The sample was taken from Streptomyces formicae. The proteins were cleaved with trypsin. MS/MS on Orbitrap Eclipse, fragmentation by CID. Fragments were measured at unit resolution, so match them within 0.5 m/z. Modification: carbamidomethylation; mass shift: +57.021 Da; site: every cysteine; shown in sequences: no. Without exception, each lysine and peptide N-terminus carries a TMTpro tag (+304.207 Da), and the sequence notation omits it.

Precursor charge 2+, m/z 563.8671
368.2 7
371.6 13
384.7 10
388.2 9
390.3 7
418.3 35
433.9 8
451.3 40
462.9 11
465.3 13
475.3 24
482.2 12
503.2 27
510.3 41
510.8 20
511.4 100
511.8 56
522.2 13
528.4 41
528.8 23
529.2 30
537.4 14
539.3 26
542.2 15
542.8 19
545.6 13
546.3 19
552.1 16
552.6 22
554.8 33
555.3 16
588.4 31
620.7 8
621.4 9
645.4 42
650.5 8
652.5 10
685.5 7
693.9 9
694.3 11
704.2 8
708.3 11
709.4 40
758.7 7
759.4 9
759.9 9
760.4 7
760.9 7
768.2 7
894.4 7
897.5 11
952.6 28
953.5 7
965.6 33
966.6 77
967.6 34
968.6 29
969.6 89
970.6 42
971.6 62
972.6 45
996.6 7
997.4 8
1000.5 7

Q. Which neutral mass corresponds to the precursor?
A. From (m/z − 1.00728) × 2 we get 1125.720 Da.

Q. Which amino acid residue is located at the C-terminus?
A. Arginine, i.e. R.

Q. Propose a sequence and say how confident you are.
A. LGIGPPIR
How sure: near certain

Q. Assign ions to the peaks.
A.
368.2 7 y(3)-17
371.6 13 ?
384.7 10 ?
388.2 9 ?
390.3 7 a(1)
418.3 35 b(1)
433.9 8 ?
451.3 40 ?
462.9 11 ?
465.3 13 ?
475.3 24 b(2)
482.2 12 y(4)
503.2 27 ?
510.3 41 ?
510.8 20 ?
511.4 100 ?
511.8 56 ?
522.2 13 ?
528.4 41 ?
528.8 23 ?
529.2 30 ?
537.4 14 ?
539.3 26 y(5)
542.2 15 ?
542.8 19 ?
545.6 13 ?
546.3 19 ?
552.1 16 ?
552.6 22 ?
554.8 33 parent-18^2
555.3 16 ?
588.4 31 b(3)
620.7 8 ?
621.4 9 ?
645.4 42 b(4)
650.5 8 ?
652.5 10 y(6)
685.5 7 ?
693.9 9 ?
694.3 11 ?
704.2 8 ?
708.3 11 ?
709.4 40 y(7)
758.7 7 ?
759.4 9 ?
759.9 9 ?
760.4 7 ?
760.9 7 ?
768.2 7 ?
894.4 7 ?
897.5 11 ?
952.6 28 b(7)
953.5 7 b(7) 13C
965.6 33 ?
966.6 77 ?
967.6 34 ?
968.6 29 ?
969.6 89 ?
970.6 42 ?
971.6 62 ?
972.6 45 ?
996.6 7 ?
997.4 8 ?
1000.5 7 ?